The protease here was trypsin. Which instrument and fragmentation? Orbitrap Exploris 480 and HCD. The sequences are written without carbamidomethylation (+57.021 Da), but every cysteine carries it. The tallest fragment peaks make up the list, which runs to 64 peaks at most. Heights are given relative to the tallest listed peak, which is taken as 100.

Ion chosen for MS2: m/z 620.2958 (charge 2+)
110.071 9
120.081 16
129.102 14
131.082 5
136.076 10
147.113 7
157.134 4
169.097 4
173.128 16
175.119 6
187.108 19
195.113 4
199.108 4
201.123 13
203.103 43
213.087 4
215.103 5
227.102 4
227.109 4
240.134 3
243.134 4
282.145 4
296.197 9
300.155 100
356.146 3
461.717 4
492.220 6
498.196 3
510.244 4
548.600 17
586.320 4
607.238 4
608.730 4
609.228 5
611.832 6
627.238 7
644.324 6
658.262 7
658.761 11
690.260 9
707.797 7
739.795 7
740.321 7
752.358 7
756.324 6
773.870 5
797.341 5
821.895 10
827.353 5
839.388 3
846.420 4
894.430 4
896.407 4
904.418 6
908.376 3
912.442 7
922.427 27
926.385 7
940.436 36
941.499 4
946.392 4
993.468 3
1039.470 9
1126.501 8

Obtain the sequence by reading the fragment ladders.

For precursor m/z 620.2958 and charge 2+: neutral mass 1238.577 Da.

y ladder, starting at 19.018 for water plus a proton, read from the C-terminus:
y2 203.103: +184.085 = tentatively P + S, order unknown
y3 300.155: +97.052 = P
y? 740.321: +440.166 = a stretch of undetermined residues
y? 797.341: +57.020 = G
y? 926.385: +129.044 = E
y? 1039.470: +113.085 = L/I
y? 1126.501: +87.031 = S
The whole peptide (MH+) lies 113.08 above the last y ion, matching L/I

The b ladder begins at 1.007 (a proton) and is read from the N-terminus:
b2 201.123: +200.116 = tentatively L/I + S, or T + V, order unknown
b? 752.358: +551.235 = a stretch of undetermined residues
b? 839.388: +87.030 = S
b? 940.436: +101.048 = T
Subtracting water and the last b ion from MH+: 281.14 = a stretch of undetermined residues

Joining the ladders at b 752.358 and y 740.321: 252.09 = tentatively D + H, order unknown

Reading, N- to C-terminus: LSLEG[252.09 Da]STP[184.085 Da] (unresolved stretches are given as masses). L stands for leucine or isoleucine, which have the same mass.

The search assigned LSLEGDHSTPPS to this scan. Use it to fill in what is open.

252.09: DH, 252.086 by calculation
184.085: PS, 184.085 by calculation
Its calculated mass is 1238.578 Da, and the precursor gives 1238.577.

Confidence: 99%
Interpreted peaks:
y3 300.16
y2 203.10
b9 940.44
b9-H2O 922.43
a2 173.13
b2 201.12
y10 1039.47
b3-H2O 296.20
Imm-H 110.07
y11 1126.50
y7 740.32
b7 752.36
y9 926.39
a9 912.44
y8 797.34
LE internal 243.13
b9-H2O^2 461.72
TP internal 199.11
PP internal 195.11
y3-H2O 282.15
b10-H2O^2 510.24
b8 839.39
y9-H2O 908.38